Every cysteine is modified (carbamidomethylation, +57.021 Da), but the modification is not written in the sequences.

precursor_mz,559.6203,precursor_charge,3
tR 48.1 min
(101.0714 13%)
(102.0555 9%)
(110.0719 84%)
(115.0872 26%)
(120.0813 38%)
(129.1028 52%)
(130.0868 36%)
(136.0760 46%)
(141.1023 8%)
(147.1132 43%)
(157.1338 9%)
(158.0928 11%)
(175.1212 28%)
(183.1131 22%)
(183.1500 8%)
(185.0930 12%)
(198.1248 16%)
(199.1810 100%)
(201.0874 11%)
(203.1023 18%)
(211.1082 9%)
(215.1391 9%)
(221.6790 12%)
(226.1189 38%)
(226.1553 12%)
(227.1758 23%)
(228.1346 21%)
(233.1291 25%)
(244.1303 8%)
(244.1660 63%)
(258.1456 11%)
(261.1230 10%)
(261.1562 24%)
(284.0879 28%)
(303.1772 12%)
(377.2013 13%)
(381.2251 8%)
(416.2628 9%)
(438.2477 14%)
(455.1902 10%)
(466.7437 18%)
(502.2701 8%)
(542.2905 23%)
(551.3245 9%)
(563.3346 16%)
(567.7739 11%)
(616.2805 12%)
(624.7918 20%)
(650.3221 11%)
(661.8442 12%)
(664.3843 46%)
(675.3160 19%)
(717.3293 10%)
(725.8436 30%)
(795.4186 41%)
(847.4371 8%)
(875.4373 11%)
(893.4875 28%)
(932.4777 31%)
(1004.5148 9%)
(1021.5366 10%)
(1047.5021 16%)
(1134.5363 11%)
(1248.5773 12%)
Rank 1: LLTTNSDHMTFLQR (0.99)
Modified residues: none
Error: +2.3 ppm
Neutral mass: 1675.839 Da
What each peak is:
mz,ion
175.1212,y(1)
303.1772,y(2)
416.2628,y(3)
563.3346,y(4)
664.3843,y(5)
795.4186,y(6)
932.4777,y(7)
466.7437,y(7)++
1047.5021,y(8)
1134.5363,y(9)
567.7739,y(9)++
1248.5773,y(10)
624.7918,y(10)++
675.3160,y(11)++
725.8436,y(12)++
227.1758,b(2)
158.0928,y(1)-NH3
616.2805,y(10)-NH3++
717.3293,y(12)-NH3++
199.1810,a(2)
185.0930,internal TT-H2O
203.1023,internal TT
215.1391,internal LT
101.0714,immonium Q
110.0719,immonium H
120.0813,immonium F

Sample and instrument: Organism of origin: Homo sapiens. Sample conditions: material: liver tissue; method: LC-MS/MS, Q Exactive HF. The digesting enzyme was trypsin. Note that fragmentation was by HCD.